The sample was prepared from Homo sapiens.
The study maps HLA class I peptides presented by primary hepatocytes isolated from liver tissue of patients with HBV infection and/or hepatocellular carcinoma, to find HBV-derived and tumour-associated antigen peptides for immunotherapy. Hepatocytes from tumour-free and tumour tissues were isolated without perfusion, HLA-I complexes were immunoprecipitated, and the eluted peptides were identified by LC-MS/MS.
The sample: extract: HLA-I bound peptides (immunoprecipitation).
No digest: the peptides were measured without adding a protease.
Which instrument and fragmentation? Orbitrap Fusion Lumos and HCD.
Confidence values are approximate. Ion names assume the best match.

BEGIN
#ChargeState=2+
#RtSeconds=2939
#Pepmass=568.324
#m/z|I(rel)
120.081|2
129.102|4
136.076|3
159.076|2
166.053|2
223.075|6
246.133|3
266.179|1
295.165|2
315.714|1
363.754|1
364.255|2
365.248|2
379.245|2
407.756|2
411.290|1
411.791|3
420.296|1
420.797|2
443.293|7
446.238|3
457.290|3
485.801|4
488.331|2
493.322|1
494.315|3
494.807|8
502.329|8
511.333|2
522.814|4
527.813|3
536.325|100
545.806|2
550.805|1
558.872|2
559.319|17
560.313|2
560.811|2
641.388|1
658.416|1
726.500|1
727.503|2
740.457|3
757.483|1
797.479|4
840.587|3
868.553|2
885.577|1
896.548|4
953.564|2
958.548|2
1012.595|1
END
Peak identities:
y1	166.053
y2	223.075
b5	658.416
b6	757.483
b6(2+)	379.245
b7(2+)	407.756
b8(2+)	457.290
b9(2+)	485.801
y2-CH4SO	159.076
b5-NH3	641.388
b6-NH3	740.457
b7-NH3	797.479
b8-NH3	896.548
b9-NH3	953.564
prec-CH4SO(2+)	536.325
prec-H2O(2+)	559.319
immonium F	120.081
Top candidate: RRVFVVGVGM(+15.99)
Match probability: 99%
Chemical formula: C50H86N16O12S; Share of listed intensity explained: 64%; Cleavages seen: 5 of 9; From protein: Sterol carrier protein 2 (SCP2, P22307); Protein's organism: Homo sapiens; Precursor neutral mass: 1134.633 Da; Residues whose order the peaks leave open: R1-V5